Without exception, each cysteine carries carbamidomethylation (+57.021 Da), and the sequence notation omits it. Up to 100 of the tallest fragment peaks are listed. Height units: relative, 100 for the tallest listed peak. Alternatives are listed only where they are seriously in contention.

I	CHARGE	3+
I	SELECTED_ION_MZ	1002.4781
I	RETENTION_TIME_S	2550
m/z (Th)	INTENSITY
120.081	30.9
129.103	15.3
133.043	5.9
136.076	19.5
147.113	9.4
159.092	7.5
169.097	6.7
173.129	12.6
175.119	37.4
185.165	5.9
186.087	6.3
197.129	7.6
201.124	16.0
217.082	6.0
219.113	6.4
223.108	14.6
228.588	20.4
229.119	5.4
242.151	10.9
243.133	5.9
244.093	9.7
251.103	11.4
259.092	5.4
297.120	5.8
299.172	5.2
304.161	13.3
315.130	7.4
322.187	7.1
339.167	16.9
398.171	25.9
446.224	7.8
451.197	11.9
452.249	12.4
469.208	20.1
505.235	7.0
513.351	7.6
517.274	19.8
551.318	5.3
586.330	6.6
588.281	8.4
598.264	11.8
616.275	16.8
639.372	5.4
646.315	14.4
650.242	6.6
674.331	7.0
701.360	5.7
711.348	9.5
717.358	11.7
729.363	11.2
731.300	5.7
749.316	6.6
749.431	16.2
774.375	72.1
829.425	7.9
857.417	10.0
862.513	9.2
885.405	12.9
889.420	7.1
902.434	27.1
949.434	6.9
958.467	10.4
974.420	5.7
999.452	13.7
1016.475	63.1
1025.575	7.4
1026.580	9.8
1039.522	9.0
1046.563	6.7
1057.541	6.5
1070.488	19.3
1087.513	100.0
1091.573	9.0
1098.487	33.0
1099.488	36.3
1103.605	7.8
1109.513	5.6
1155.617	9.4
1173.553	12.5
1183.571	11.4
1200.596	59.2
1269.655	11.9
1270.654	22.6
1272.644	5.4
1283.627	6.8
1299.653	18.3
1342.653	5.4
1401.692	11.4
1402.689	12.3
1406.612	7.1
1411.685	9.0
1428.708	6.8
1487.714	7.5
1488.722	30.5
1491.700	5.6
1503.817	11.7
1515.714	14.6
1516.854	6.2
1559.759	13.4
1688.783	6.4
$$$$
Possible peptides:
1. SYFAFLQTVTGSGMSEVIANQGAENVER - 99%
PTMs: none
Calculated mass: 3004.4237 Da
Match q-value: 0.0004
Precursor neutral mass: 3004.412 Da
Stretches of unproven order: S1-Y2, T10-S15, E16-V17, N25-V26
Peak annotations: 1087.51 is y10+ | 774.38 is y7+ | 1016.48 is y9+ | 1200.60 is y11+ | 175.12 is y1+ | 120.08 is imm. F | 902.43 is y8+ | 398.17 is b3+ | 469.21 is b4+ | 517.27 is y4+ | 136.08 is imm. Y | 1070.49 is y10-NH3+ | 616.28 is b5+ | 201.12 is internal-TV | 223.11 is a2+ | 646.32 is y5+ | 999.45 is y9-NH3+ | 304.16 is y2+ | 885.41 is y8-NH3+ | 173.13 is internal-TV-CO | 451.20 is b4-H2O+ | 598.26 is b5-H2O+ | 717.36 is y6+ | 251.10 is b2+ | 1183.57 is y11-NH3+ | 729.36 is b6+ | 242.15 is internal-LQ | 958.47 is b8+ | 857.42 is b7+ | 244.09 is internal-EN | 711.35 is b6-H2O+ | 1039.52 is b9-H2O+ | 1411.69 is y13-NH3+ | 588.28 is a5+ | 829.43 is a7+ | 315.13 is internal-AEN | 1428.71 is y13+ | 1057.54 is b9+ | 219.11 is internal-FA | 186.09 is internal-AN | 217.08 is internal-SE | 297.12 is internal-AEN-H2O | 229.12 is internal-EV | 299.17 is internal-IAN

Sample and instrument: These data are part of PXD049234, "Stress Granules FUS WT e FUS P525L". Material from Homo sapiens was analysed. The study characterises the protein content of stress granules in a neural human cell model carrying wild-type FUS or the ALS-linked FUS P525L mutant. Stress granules induced by arsenite were immunoprecipitated through GFP-tagged G3BP1, with beads-only controls, in triplicate. Protease: trypsin. Run on Orbitrap Exploris 480, fragmented with HCD.